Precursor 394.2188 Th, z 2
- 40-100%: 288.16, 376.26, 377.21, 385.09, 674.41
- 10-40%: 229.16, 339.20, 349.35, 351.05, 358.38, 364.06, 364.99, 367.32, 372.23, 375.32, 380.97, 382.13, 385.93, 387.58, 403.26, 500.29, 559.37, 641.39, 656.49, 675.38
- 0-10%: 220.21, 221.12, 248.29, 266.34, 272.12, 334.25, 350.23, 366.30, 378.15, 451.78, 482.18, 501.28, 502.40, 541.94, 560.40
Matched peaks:
288.16 → y2 +IR
403.26 → y3 +D
559.37 → y5 +GV
674.41 → y6 +D
229.16 → b2 +ID
500.29 → b5 +GVD
367.32 → b4-H2O
482.18 → b5-H2O
385.09 → precursor-H2O^2
501.28 → b5 M+1
675.38 → y6 M+1
Peptide: IDGVDIR
Match confidence: 0.98
Modified residues: none
Chemical formula: C33H58N10O12
Calculated monoisotopic mass: 786.4236 Da
Bond coverage: 4 of 6
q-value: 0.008
Order not shown by the fragments: G3-V4, I6-R7

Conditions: Species of origin: Clostridioides difficile 050-P50-2011. The study examines how Clostridioides difficile adapts to iron limitation and what role the ferric uptake regulator Fur plays, using transcriptomics, proteomics and metabolomics. Wild type and a fur mutant were grown in minimal medium with low (0.2 µM) or high (15 µM) iron and harvested in exponential phase. Sample conditions: material: cells (cytoplasmic proteome); genotype: wild type; treatment: high iron; dose: 15 µM iron; time: exponential growth phase; medium: Clostridium difficile minimal medium (CDMM). The digesting enzyme was trypsin. The measurements used LTQ Orbitrap Elite as the mass spectrometer and CID for fragmentation. Fragment masses are of low resolution, good to about 0.5 m/z.